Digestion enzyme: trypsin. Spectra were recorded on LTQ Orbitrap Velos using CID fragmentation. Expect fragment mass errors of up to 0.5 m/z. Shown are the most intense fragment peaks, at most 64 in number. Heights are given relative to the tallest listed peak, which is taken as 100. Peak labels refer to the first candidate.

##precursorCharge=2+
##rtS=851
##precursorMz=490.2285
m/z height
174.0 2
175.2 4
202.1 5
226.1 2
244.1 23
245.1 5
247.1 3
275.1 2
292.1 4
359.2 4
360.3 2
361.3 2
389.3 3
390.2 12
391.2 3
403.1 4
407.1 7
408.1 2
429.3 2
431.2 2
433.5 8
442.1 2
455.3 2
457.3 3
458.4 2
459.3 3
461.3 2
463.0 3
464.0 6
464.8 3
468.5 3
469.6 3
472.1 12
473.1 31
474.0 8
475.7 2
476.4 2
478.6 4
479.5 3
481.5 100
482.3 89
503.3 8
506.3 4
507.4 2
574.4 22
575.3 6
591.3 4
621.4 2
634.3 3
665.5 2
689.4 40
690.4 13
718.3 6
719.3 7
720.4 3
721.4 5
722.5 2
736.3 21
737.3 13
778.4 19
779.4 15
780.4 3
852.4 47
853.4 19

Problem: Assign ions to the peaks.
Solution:
244.1  y(2)+
359.2  y(3)+
506.3  y(4)+
634.3  y(5)+
721.4  y(6)+
778.4  y(7)+
433.5  y(8)++
202.1  b(2)+
736.3  b(7)+
226.1  y(2)-H2O+
457.3  b(5)-NH3+
718.3  b(7)-H2O+
719.3  b(7)-NH3+
174.0  a(2)+
481.5  precursor-H2O++
507.4  y(4)+ 13C
720.4  b(7)-NH3+ 13C
722.5  y(6)+ 13C

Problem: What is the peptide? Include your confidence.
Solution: NSGSQFDPK
Posterior probability: 0.99
Next best: none